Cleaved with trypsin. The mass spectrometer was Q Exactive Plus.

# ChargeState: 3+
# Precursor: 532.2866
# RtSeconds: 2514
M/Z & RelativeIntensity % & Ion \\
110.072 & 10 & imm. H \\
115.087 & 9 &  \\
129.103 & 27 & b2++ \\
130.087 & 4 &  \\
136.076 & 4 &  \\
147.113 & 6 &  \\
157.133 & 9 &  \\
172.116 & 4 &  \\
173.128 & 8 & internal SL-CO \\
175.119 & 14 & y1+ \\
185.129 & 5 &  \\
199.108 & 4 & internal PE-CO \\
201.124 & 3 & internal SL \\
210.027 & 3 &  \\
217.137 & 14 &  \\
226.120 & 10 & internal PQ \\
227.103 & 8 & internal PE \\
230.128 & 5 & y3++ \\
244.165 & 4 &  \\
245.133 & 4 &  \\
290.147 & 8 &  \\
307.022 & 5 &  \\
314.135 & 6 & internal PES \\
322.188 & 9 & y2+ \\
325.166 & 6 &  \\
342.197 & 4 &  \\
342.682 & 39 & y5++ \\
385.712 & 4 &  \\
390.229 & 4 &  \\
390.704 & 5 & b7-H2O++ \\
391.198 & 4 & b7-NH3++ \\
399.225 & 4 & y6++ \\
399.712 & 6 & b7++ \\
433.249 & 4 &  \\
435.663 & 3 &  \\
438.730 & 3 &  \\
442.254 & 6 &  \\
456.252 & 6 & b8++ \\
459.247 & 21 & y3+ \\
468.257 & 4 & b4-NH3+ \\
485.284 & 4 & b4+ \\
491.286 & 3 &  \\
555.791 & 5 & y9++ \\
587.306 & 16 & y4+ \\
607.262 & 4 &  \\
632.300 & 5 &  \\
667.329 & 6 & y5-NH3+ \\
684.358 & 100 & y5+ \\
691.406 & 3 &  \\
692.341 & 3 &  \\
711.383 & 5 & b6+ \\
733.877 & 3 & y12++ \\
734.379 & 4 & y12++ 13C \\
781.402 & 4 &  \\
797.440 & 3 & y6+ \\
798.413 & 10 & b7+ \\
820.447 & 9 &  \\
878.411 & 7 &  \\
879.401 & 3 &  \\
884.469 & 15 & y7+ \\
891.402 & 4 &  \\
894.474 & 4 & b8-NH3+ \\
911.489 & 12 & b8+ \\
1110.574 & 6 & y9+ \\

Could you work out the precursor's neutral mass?
1593.838 Da = 3 × (m/z − 1.00728).

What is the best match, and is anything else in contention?
KKNNPESLPQHFR
Match probability: 99%